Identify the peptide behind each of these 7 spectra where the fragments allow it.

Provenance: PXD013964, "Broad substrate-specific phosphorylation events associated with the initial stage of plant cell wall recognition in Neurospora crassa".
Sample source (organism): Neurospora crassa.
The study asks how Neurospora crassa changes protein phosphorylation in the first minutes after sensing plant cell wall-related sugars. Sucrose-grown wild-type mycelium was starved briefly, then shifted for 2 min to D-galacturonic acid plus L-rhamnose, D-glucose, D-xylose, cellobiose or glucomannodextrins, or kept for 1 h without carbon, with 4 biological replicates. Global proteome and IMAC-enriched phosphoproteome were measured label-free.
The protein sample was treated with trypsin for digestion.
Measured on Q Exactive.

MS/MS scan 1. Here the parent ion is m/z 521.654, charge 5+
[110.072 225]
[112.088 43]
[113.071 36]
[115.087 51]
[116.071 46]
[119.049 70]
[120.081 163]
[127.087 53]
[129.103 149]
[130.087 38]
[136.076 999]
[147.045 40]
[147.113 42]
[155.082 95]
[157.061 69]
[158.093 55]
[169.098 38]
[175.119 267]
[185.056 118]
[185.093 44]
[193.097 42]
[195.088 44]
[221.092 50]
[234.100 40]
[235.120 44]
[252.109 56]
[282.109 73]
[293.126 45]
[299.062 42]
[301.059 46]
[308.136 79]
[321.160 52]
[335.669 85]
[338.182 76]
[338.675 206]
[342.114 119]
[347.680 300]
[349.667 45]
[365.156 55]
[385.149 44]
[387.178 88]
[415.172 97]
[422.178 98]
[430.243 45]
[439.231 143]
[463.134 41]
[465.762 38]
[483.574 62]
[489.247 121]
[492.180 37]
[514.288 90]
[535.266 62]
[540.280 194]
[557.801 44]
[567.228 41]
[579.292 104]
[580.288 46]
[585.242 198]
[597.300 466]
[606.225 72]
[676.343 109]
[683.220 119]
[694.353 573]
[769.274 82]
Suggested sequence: KTS(+79.97)ISANTSNFSTASPATASRPATR (prob. 10%) or KTSIS(+79.97)ANTSNFSTASPATASRPATR (prob. 10%) or KT(+79.97)SISANTSNFSTASPATASRPATR (prob. 10%) or KTSISANTS(+79.97)NFSTASPATASRPATR (prob. 5%)
Labelled peaks, assuming the first: [(175.12, "y1 +R"), (430.24, "y8(2+)"), (465.76, "y9(2+) +A"), (514.29, "y10(2+) +P"), (557.80, "y11(2+) +S"), (158.09, "y1-NH3"), (112.09, "Imm-R-NH3"), (120.08, "Imm-F")]

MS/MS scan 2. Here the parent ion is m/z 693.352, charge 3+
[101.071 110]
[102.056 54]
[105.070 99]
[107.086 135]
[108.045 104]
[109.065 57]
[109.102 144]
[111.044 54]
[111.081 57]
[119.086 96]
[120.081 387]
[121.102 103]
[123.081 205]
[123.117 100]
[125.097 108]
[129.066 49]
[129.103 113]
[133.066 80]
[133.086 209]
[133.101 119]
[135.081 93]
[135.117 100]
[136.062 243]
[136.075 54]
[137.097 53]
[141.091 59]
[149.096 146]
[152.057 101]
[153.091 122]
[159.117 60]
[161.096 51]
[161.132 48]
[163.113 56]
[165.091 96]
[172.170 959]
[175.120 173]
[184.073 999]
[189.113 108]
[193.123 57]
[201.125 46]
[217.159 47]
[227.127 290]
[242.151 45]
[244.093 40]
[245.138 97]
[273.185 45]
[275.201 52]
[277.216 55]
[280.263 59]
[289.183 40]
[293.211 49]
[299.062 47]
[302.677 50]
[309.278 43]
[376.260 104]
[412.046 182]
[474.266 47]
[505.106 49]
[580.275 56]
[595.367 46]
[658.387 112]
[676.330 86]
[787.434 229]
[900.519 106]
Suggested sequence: TS(+79.97)VVDNIIQQIEAIVAER (prob. 65%) or T(+79.97)SVVDNIIQQIEAIVAER (prob. 25%)
Labelled peaks, assuming the first: [(175.12, "y1 +R"), (474.27, "y4 +VAE"), (658.39, "y6 +AI"), (787.43, "y7 +E"), (900.52, "y8 +I"), (101.07, "Imm-Q"), (102.06, "Imm-E")]

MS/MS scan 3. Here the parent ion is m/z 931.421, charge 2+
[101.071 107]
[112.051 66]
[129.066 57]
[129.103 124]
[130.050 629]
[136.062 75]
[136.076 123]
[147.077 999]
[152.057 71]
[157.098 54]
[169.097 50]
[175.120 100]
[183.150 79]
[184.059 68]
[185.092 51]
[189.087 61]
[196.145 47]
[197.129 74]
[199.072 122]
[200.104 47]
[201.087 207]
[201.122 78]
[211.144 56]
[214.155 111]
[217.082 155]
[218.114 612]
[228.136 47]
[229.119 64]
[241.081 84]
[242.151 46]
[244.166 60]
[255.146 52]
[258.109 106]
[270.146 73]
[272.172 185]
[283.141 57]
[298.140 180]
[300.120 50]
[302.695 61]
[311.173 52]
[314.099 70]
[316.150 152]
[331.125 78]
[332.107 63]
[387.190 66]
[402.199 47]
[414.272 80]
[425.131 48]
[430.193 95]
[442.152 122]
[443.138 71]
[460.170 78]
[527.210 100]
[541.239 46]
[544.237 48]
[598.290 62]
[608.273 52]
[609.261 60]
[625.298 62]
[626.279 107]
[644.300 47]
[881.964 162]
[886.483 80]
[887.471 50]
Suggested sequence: DTVGNGVSENVQESDLAQ (prob. 90%)
Labelled peaks: [(147.08, "y1 +Q"), (218.11, "y2 +A"), (217.08, "b2 +DT"), (316.15, "b3 +V"), (544.24, "b6 +GNG"), (129.07, "y1-H2O"), (130.05, "y1-NH3"), (200.10, "y2-H2O"), (201.09, "y2-NH3"), (199.07, "b2-H2O"), (298.14, "b3-H2O"), (527.21, "b6-NH3"), (625.30, "b7-H2O"), (626.28, "b7-NH3"), (189.09, "a2"), (129.10, "int VG-CO"), (157.10, "int VG"), (201.12, "int TV"), (228.14, "int VQ"), (229.12, "int DL"), (258.11, "int QE"), (314.10, "int ESD-H2O"), (331.13, "int SEN"), (332.11, "int ESD"), (387.19, "int SDLA"), (430.19, "int VSEN"), (460.17, "int QESD"), (101.07, "Imm-Q")]

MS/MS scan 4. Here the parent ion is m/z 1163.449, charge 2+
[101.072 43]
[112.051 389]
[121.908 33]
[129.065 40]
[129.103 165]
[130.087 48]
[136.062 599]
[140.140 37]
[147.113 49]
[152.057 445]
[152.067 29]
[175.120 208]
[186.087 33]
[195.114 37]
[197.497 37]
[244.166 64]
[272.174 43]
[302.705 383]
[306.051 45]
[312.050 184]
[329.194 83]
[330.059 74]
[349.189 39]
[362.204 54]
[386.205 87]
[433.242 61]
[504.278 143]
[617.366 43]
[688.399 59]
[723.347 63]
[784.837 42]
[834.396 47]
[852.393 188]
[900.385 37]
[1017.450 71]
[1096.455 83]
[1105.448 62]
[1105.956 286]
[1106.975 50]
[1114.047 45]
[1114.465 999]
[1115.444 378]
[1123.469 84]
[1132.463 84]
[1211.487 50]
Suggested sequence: RYAEQQGS(+79.97)DDEDESMGVSSR (prob. 90%)
Labelled peaks: [(175.12, "y1 +R"), (349.19, "y3 +SS"), (723.35, "y7"), (852.39, "y8 +E"), (1096.46, "y10 +ED"), (1211.49, "y11 +D"), (1017.45, "b9-H3PO4"), (1132.46, "b10-H3PO4"), (1114.47, "precursor-H3PO4(2+)"), (101.07, "Imm-Q")]

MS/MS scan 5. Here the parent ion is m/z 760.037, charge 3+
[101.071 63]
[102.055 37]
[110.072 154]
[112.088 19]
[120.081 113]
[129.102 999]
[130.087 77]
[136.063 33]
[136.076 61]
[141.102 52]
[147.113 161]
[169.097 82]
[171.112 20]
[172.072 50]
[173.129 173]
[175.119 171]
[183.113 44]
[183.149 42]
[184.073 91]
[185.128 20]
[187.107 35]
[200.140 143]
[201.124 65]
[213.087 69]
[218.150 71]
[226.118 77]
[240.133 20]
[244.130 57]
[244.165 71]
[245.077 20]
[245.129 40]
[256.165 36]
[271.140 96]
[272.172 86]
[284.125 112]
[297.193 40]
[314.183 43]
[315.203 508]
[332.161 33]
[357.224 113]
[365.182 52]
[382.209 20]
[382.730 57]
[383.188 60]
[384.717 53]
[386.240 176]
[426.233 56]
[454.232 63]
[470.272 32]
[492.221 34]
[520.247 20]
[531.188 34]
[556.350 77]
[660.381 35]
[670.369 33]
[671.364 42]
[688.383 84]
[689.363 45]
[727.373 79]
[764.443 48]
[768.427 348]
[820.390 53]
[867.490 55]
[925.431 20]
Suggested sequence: AKNGVSSDVET(+79.97)DKVPDAVAPAK (prob. 45%) or AKNGVS(+79.97)SDVETDKVPDAVAPAK (prob. 30%) or AKNGVSS(+79.97)DVETDKVPDAVAPAK (prob. 25%)
Labelled peaks, assuming the first: [(147.11, "y1 +K"), (218.15, "y2 +A"), (315.20, "y3 +P"), (386.24, "y4 +A"), (556.35, "y6 +AV"), (768.43, "y8 +PD"), (384.72, "y8(2+)"), (867.49, "y9 +V"), (200.14, "b2 +AK"), (314.18, "b3 +N"), (470.27, "b5 +GV"), (129.10, "y1-H2O"), (130.09, "y1-NH3"), (201.12, "y2-NH3"), (297.19, "y3-H2O"), (183.11, "b2-NH3"), (727.37, "precursor-H3PO4(3+)"), (226.12, "int GVS-H2O"), (240.13, "int APA"), (244.13, "int GVS"), (271.14, "int NGV"), (284.13, "int PDA"), (454.23, "int PDAVA"), (102.06, "Imm-E")]

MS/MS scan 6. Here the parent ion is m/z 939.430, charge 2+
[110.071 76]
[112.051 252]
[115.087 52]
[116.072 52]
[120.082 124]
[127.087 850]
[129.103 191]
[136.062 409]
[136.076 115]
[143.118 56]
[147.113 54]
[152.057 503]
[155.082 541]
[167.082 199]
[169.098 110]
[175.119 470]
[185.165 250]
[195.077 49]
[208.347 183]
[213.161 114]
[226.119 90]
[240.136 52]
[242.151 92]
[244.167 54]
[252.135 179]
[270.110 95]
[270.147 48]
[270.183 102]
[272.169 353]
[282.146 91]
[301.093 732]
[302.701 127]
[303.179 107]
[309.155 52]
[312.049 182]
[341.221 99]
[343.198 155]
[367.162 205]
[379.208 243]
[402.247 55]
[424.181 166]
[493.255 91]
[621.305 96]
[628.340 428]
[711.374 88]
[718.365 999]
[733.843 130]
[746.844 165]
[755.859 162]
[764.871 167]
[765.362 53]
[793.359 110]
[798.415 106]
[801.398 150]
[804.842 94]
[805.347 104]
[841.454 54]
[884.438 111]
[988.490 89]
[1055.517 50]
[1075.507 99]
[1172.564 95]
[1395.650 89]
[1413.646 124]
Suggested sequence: LVGPPGDAGNTT(+79.97)PQNGFR (prob. 95%)
Labelled peaks: [(175.12, "y1 +R"), (379.21, "y3 +GF"), (493.26, "y4 +N"), (621.31, "y5 +Q"), (718.37, "y6 +P"), (804.84, "y15(2+)"), (213.16, "b2 +LV"), (270.18, "b3 +G"), (801.40, "y7-H3PO4"), (1413.65, "y14-H3PO4"), (755.86, "y15-H3PO4(2+)"), (185.17, "a2"), (252.14, "int GPP"), (270.11, "int PGD"), (309.16, "int GPPG"), (367.16, "int PPGD"), (120.08, "Imm-F"), (805.35, "y15(2+) 13C")]

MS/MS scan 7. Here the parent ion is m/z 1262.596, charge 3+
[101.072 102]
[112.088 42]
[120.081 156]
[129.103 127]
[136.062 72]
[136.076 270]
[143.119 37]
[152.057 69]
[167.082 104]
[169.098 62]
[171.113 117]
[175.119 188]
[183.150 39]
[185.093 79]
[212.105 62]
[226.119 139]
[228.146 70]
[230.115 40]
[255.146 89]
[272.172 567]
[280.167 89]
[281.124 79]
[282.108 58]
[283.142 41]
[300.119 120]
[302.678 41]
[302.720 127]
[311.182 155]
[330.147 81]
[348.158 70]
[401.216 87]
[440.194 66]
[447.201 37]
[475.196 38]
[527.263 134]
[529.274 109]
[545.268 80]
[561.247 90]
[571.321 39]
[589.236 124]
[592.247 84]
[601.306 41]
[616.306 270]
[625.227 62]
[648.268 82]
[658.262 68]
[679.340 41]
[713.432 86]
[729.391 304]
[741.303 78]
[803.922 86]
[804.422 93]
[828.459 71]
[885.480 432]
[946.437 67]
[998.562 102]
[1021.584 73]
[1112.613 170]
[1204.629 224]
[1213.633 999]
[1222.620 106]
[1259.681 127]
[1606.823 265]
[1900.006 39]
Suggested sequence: NPS(+79.97)PLSTPQMTPSDYGAGLGQPSYFNLGVLSQEPR (prob. 85%)
Labelled peaks: [(175.12, "y1 +R"), (272.17, "y2 +P"), (401.22, "y3 +E"), (529.27, "y4 +Q"), (616.31, "y5 +S"), (729.39, "y6 +L"), (828.46, "y7 +V"), (885.48, "y8 +G"), (998.56, "y9 +L"), (1112.61, "y10 +N"), (1259.68, "y11 +F"), (1606.82, "y14 +PSY"), (803.92, "y14(2+)"), (212.11, "b2 +NP"), (589.24, "b5 +S(+79.97)PL"), (255.15, "y2-NH3"), (281.12, "b3-H3PO4"), (658.26, "b6-H2O"), (679.34, "b7-H3PO4"), (561.25, "a5"), (143.12, "int GL-CO"), (167.08, "int PS-H2O"), (171.11, "int GL"), (185.09, "int PS"), (226.12, "int PQ"), (282.11, "int PSD-H2O"), (283.14, "int GQP"), (300.12, "int PSD"), (330.15, "int MTP"), (348.16, "int PSY"), (475.20, "int PS(+79.97)PL"), (101.07, "Imm-Q"), (112.09, "Imm-R-NH3"), (120.08, "Imm-F"), (136.08, "Imm-Y"), (804.42, "y14(2+) 13C")]